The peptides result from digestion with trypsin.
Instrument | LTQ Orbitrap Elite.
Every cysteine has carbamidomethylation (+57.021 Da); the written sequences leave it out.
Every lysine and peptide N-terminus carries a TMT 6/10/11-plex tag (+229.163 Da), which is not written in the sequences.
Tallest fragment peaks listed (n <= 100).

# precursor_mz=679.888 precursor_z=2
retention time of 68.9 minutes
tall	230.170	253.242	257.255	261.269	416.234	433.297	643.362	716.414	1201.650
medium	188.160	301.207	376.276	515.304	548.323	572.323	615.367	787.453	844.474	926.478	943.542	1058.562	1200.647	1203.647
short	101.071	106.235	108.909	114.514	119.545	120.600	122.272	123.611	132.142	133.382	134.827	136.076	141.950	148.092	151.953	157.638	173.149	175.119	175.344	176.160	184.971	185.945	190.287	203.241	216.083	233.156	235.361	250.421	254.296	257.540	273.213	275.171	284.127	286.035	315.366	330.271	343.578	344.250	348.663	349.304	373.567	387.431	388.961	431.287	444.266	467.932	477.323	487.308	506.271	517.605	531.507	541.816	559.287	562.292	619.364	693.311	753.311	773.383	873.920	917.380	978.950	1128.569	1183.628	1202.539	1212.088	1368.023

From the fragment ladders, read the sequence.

Neutral precursor mass: 1357.761 Da, from m/z 679.888 at charge 2+.

Start at 19.018 (water plus a proton) and follow the y series from the C-terminus:
y1 376.276: +357.258 = K(+229.16)
y2 433.297: +57.021 = G
y3 548.323: +115.026 = D
y4 619.364: +71.041 = A
y5 716.414: +97.050 = P
y6 787.453: +71.039 = A
y7 844.474: +57.021 = G
y8 943.542: +99.068 = V
y9 1058.562: +115.020 = D
From the final y ion to the full peptide (MH+): 300.21 = A with the terminal +229.16

The b series is read from the N-terminus and starts from a proton (1.007):
b1 301.207: +300.200 = A with the terminal +229.16
b2 416.234: +115.027 = D
b3 515.304: +99.070 = V
b4 572.323: +57.019 = G
b5 643.362: +71.039 = A
b? 926.478: +283.116 = perhaps P + W (order unknown)
Final b -> MH+ less water: 414.28 = perhaps G + K(+229.16) (order unknown)

Peptide matched to the spectrum: ADVGAPADGK, computed mass 1357.761 Da.

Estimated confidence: 99%
Peaks accounted for: cleaved tag (230.170), a1 (273.213), b1 (301.207), y1 (376.276), b2 (416.234), y2 (433.297), a3 (487.308), b3 (515.304), y3 (548.323), b4 (572.323), a5 (615.367), y4 (619.364), b5 (643.362), y5 (716.414), y6 (787.453), y7 (844.474), b8 (926.478), y8 (943.542), y9 (1058.562)